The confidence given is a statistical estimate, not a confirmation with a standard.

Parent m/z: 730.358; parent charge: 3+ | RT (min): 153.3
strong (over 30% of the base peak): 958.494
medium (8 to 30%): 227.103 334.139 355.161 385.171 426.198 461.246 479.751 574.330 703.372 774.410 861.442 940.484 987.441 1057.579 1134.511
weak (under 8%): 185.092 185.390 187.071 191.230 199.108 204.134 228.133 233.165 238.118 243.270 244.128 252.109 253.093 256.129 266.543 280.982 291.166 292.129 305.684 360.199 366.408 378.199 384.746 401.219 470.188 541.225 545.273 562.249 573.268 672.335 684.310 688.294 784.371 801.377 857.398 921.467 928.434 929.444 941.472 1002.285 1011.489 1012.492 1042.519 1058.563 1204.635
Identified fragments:
378.199: y4
252.109: b2
928.434: y10
1012.492: b9 iso1
1011.489: b9
204.134: y2
857.398: y9
291.166: y3
684.310: b6
What it could be:
1. HNIGFDVIDHLAGSSTFSSGK: 0.90
Modifications: none | Formula: C96H145N27O32 | Explained intensity: 7% | Backbone bonds with an ion: 8 of 20 | Protein's organism: Chlorobaculum tepidum | Measured neutral mass: 2188.052 Da

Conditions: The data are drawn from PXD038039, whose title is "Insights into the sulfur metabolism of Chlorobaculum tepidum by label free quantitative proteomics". Biological source: Chlorobaculum tepidum TLS. Experimental condition: material: whole cell lysate; time: 20 hours post incubation. The peptides result from digestion with trypsin. The fragments were produced by HCD.